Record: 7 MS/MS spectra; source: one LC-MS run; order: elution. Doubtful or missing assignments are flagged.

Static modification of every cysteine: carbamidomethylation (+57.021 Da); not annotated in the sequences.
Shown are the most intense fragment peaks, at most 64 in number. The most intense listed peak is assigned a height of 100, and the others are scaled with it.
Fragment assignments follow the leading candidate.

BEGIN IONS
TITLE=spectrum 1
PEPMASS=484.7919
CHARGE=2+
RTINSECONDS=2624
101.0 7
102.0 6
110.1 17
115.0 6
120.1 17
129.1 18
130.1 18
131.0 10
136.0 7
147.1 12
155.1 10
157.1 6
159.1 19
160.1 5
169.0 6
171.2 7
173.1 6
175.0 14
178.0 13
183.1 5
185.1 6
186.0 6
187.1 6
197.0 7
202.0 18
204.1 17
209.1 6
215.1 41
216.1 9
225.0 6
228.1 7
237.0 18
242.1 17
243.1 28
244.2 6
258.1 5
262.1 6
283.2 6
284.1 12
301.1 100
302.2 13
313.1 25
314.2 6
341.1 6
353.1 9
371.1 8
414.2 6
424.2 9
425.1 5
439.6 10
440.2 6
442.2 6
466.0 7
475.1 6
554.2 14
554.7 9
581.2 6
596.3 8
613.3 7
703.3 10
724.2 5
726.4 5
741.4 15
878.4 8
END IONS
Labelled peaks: 147.1 (y1), 204.1 (y2), 301.1 (y3), 414.2 (y4), 613.3 (y6), 726.4 (y7), 243.1 (b2), 129.1 (y1-H2O), 186.0 (y2-H2O), 187.1 (y2-NH3), 283.2 (y3-H2O), 284.1 (y3-NH3), 596.3 (y6-NH3), 225.0 (b2-H2O), 215.1 (a2)
Call: LELQAIPGK - confident, 99%

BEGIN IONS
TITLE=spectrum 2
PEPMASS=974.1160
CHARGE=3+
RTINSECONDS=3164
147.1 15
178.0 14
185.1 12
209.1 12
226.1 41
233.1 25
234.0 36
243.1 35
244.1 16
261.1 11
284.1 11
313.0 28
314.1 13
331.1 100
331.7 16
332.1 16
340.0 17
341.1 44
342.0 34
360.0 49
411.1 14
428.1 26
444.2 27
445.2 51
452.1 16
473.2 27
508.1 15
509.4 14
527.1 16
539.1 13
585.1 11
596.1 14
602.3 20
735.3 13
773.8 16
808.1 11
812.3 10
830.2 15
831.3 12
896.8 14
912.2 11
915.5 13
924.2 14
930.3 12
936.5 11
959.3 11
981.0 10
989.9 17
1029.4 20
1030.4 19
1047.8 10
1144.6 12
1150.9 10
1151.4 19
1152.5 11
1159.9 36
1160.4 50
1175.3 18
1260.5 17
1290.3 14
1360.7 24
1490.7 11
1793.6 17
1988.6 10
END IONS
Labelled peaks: none
Call: no peptide assigned

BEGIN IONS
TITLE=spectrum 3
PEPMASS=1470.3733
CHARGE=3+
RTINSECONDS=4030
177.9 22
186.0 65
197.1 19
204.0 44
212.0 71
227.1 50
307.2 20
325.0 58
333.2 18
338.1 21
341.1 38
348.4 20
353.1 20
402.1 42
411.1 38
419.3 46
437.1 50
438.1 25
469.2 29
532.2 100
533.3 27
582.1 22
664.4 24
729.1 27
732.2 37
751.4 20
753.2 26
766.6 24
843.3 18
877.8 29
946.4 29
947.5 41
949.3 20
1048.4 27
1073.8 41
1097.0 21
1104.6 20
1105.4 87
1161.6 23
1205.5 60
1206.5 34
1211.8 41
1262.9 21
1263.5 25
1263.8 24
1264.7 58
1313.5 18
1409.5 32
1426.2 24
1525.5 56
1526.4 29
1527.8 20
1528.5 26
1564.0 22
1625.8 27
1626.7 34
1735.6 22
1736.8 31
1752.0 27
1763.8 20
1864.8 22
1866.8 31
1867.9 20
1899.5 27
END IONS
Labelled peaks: none
Call: not identified

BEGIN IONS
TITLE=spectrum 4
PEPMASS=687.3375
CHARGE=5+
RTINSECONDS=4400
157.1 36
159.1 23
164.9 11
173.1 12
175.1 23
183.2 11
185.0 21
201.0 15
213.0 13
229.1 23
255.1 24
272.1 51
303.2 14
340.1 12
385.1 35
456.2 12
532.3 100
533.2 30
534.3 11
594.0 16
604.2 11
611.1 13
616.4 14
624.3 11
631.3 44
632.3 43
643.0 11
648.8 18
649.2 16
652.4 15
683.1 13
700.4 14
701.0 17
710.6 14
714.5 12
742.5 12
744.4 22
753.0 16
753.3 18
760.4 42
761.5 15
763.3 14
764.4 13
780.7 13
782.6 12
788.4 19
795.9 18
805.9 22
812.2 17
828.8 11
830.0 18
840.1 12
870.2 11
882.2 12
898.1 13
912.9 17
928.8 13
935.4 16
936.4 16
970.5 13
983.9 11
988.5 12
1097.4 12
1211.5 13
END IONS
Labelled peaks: none
Call: not identified

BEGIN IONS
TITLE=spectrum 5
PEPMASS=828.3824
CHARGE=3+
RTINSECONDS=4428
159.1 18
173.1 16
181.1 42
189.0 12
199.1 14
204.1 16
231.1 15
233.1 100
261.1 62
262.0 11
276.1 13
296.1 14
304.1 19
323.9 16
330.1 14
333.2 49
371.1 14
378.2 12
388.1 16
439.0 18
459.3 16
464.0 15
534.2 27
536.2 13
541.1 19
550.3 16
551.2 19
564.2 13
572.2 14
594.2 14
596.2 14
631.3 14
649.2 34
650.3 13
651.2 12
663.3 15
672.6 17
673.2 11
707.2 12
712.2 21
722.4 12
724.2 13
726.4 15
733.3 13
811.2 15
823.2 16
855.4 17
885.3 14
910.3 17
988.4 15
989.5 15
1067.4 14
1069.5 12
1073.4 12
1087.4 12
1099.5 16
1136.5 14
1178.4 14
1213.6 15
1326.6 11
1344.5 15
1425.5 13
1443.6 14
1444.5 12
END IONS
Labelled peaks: none
Call: no confident match

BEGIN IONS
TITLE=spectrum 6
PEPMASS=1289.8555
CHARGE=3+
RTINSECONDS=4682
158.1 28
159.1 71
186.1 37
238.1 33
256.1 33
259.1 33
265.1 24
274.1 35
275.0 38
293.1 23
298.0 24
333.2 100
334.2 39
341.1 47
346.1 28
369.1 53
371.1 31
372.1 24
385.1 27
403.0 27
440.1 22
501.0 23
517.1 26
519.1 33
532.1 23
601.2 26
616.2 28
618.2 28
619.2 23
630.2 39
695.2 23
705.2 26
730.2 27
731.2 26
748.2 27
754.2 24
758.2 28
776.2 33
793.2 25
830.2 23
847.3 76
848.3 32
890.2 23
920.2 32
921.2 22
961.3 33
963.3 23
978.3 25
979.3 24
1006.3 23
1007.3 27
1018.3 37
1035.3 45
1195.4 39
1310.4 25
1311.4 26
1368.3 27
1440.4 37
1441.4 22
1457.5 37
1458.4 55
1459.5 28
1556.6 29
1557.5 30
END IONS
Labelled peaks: 847.3 (y6), 1007.3 (y7), 1195.4 (y9), 1310.4 (y10), 1457.5 (y11), 1556.6 (y12), 186.1 (b2), 333.2 (b3), 519.1 (b4), 793.2 (b6), 978.3 (b8), 1035.3 (b9), 532.1 (y4-H2O), 830.2 (y6-NH3), 1440.4 (y11-NH3), 616.2 (b5-NH3), 776.2 (b6-NH3), 961.3 (b8-NH3), 1018.3 (b9-NH3), 158.1 (a2), 963.3 (y16 2+ or b16-H2O 2+), 159.1 (imm W), 848.3 (y6 isotope), 1441.4 (y11-NH3 isotope), 1557.5 (y12 isotope)
Call: NAFWNCANGITYEQNCPTGLVFDTSCHCCNWA - probable, 90%

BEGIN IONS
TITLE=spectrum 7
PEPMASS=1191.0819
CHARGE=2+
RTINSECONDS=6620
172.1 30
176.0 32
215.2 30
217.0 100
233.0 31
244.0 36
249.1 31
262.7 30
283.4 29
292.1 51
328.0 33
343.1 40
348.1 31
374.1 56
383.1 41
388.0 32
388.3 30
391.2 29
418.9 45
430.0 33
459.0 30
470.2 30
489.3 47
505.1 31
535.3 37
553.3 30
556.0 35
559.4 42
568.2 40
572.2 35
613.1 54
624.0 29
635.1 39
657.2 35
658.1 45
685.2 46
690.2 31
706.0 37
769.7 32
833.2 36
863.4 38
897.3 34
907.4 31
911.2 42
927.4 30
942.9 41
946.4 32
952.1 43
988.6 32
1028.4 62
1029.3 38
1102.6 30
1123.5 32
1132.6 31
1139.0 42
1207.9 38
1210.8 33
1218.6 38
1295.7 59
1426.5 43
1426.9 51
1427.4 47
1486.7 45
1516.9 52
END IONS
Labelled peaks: none
Call: no confident match

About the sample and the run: For digestion, trypsin was used. The spectra were recorded with HCD fragmentation. Low-resolution MS/MS; allow 0.5 m/z on fragment masses.